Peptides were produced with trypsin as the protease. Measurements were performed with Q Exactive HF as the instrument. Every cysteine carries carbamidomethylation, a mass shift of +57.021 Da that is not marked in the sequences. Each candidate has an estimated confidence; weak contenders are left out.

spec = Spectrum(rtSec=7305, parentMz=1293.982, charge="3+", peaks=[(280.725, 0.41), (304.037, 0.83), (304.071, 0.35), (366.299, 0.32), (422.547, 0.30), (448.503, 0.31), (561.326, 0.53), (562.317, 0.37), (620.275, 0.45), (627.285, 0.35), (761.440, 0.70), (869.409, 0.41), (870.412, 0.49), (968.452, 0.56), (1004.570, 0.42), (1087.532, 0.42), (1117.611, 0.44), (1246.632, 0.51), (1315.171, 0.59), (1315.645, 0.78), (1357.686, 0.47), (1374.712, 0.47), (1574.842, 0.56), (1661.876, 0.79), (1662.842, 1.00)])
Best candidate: SLEGNLETFLFPGTENQELVSSLQENLESLTALEK
Chance of being right: 0.60
Neutral mass: 3878.924 Da
Peak annotations:
561.326: y5
761.440: y7
1087.532: b10-NH3
1117.611: y10
1315.171: y24(2+)
1357.686: y12-NH3
1374.712: y12
1574.842: y14
1661.876: y15